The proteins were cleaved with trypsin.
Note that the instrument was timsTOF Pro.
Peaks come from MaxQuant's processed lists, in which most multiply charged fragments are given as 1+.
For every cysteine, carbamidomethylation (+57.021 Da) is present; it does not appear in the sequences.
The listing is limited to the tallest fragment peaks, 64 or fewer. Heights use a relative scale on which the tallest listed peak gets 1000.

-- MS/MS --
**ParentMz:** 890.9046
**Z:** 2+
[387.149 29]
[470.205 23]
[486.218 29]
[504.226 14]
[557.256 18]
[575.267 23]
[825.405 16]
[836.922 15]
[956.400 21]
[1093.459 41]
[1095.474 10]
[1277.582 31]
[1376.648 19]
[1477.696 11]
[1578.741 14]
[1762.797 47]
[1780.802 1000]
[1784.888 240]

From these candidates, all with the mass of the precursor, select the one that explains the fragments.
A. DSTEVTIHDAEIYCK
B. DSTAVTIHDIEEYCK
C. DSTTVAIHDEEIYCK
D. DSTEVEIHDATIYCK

It's C: DSTTVAIHDEEIYCK. A count of matched b and y ions gives 3 for A, 7 for B, 10 for C and 4 for D.

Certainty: 99%
Interpreted peaks: 387.15 = b4-H2O, 470.21 = y3, 486.22 = b5-H2O, 504.23 = b5, 557.26 = b6-H2O, 575.27 = b6, 825.41 = b8, 956.40 = y7, 1093.46 = y8, 1277.58 = y10, 1376.65 = y11, 1477.70 = y12, 1578.74 = y13, 1780.80 = p